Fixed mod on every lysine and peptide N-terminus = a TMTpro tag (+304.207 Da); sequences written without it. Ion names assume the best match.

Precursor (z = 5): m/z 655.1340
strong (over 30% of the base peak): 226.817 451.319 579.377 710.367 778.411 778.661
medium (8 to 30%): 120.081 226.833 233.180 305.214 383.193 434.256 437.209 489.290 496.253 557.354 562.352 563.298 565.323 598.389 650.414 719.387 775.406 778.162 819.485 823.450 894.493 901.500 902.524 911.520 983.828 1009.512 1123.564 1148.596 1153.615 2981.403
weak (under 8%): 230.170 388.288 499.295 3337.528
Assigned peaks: 451.319 -> y1, 710.367 -> b3, 579.377 -> y2, 563.298 -> b2, 823.450 -> b4, 120.081 -> imm. F, 1123.564 -> b7, 1009.512 -> b6, 650.414 -> y3, 305.214 -> tag ion, 383.193 -> internal PGID, 562.352 -> y2-NH3, 894.493 -> b5, 911.520 -> y5, 434.256 -> b1
Possible peptides:
1) EEFLADNPGIDAEDANVQQFNAQK	good, 90%
Modifications: only the fixed ones; Formula: C130[13C]14H221N33[15N]4O49; Precursor error: +1.4 ppm; Explained intensity: 50%; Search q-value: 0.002; Neutral mass: 3270.634 Da; Order not fixed by the main ion series: P8-Q19, F20-N21

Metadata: Digest: trypsin. MS/MS acquired on Orbitrap Fusion Lumos.